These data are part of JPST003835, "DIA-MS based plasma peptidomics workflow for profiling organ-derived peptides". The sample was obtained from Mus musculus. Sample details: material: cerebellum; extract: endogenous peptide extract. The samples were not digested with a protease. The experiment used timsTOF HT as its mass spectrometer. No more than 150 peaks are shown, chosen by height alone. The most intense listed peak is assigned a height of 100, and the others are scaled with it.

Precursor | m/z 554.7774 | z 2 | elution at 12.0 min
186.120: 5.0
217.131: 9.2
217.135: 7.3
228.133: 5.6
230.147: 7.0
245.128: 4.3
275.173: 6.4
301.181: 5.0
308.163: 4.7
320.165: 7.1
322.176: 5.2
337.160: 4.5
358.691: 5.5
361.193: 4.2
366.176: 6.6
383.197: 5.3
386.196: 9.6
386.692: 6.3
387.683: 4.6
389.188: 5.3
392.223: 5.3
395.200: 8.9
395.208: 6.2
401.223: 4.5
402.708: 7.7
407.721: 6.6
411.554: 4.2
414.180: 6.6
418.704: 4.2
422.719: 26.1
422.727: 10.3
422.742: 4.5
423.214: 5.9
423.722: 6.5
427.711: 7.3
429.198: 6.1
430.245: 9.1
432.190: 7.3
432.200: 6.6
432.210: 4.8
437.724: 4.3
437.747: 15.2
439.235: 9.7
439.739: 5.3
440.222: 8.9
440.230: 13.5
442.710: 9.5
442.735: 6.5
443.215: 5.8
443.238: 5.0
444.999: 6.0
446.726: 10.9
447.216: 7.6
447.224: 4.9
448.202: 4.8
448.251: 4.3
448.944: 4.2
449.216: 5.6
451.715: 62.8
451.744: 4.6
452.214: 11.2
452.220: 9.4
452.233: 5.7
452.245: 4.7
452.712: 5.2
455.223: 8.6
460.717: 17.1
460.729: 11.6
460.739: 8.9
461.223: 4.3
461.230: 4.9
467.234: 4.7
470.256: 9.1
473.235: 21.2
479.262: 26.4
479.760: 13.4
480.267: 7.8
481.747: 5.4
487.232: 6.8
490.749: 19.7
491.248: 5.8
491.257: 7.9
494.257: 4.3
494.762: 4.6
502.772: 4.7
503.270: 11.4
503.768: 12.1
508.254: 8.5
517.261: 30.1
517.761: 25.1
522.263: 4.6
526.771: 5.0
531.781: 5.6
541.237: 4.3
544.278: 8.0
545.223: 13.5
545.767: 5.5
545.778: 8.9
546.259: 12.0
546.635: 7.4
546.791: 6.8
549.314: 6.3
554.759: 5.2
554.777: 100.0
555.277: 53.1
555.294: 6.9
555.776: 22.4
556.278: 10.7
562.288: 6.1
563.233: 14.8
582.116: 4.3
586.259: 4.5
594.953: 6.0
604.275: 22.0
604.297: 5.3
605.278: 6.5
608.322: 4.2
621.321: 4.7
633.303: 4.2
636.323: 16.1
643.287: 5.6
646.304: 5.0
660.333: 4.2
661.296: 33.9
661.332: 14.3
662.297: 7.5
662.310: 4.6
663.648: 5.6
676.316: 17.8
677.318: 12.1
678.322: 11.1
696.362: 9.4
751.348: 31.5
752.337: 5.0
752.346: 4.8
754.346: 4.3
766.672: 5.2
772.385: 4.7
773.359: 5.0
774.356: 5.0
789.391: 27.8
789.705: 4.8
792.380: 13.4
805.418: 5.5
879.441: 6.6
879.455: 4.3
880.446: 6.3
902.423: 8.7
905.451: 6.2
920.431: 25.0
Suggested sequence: GATKDMGKMLG (99%)
Elemental formula: C45H81N13O15S2
Precursor error: -1.3 ppm
Backbone bonds with an ion: 9 of 10
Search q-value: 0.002
Precursor neutral mass: 1107.540 Da
Marked peaks:
y3 320.165
y6 636.323
y7 751.348
y8 879.441
y8^2 440.222
y9^2 490.749
b5 473.235
b6 604.275
b7 661.296
b8 789.391
b8^2 395.200
b9 920.431
b9^2 460.717
b10^2 517.261
y4-H2O 430.245
y9-H2O^2 481.747
b5-H2O 455.223
b6-H2O 586.259
b7-H2O 643.287
b8-H2O^2 386.196
b9-H2O 902.423
b9-H2O^2 451.715
b10-H2O^2 508.254
a7 633.303
p-H2O^2 545.778
p-NH3^2 546.259
p^2 554.777
internal-KDMG 432.190
internal-MGKM 448.202
b9-H2O^2 iso1 452.214
b9-H2O^2 iso1 452.220
b9^2 iso1 461.223
y9^2 iso1 491.248
b10^2 iso1 517.761
p^2 iso1 555.277
p^2 iso2 555.776
p^2 iso3 556.278
b6 iso1 605.278
b7 iso1 662.297
y7 iso1 752.346
y8 iso1 880.446